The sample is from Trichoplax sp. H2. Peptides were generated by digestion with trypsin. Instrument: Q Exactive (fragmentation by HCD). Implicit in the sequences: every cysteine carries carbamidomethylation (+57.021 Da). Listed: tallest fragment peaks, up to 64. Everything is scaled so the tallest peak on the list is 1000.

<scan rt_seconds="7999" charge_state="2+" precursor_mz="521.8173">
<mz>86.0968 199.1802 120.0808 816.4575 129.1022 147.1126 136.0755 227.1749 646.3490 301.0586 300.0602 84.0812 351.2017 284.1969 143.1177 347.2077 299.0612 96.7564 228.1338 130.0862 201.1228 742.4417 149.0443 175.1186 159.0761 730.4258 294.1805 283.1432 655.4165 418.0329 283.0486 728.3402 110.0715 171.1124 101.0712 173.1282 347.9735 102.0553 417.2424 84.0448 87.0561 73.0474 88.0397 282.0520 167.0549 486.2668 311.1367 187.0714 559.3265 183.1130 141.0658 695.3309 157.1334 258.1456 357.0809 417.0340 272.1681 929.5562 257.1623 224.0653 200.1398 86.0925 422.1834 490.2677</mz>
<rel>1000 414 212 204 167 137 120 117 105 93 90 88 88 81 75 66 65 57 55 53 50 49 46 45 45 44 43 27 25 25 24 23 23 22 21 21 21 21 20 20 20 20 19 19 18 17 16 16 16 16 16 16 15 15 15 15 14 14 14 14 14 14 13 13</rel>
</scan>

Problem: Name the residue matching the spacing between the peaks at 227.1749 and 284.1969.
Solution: The residue matching the gap of 57.0220 is glycine (G), residue mass 57.0215.

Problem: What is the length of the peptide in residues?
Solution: Length: 11 residues.

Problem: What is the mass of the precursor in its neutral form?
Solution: From (m/z − 1.00728) × 2 we get 1041.620 Da.

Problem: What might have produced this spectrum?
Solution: IIGISAANGVK
Assignment confidence: 0.99
Alternative assignments: none found

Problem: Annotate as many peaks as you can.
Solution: [(147.1126, "y1"), (417.2424, "y4"), (559.3265, "y6"), (646.3490, "y7"), (816.4575, "y9"), (929.5562, "y10"), (227.1749, "b2"), (284.1969, "b3"), (129.1022, "y1-H2O"), (130.0862, "y1-NH3"), (199.1802, "a2"), (141.0658, "int(SA-H2O)"), (143.1177, "int(IG-CO)"), (159.0761, "int(SA)"), (171.1124, "int(IG)"), (173.1282, "int(IS-CO)"), (183.1130, "int(IS-H2O)"), (201.1228, "int(IS)"), (258.1456, "int(GIS)"), (84.0812, "immonium K-NH3"), (86.0968, "immonium L/I"), (87.0561, "immonium N")]

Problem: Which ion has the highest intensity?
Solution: The peak at m/z 86.0968 is immonium L/I: the immonium ion of leucine or isoleucine.

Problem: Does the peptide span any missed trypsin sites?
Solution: There are none.

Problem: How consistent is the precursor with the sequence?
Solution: Error +1.7 ppm vs. calculated m/z 521.8164.

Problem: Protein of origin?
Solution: phosphoglucomutase (alpha-D-glucose-1,6-bisphosphate-dependent) (TRIADDRAFT_29275, B3S4S6, Trichoplax adhaerens), residues 73 to 83.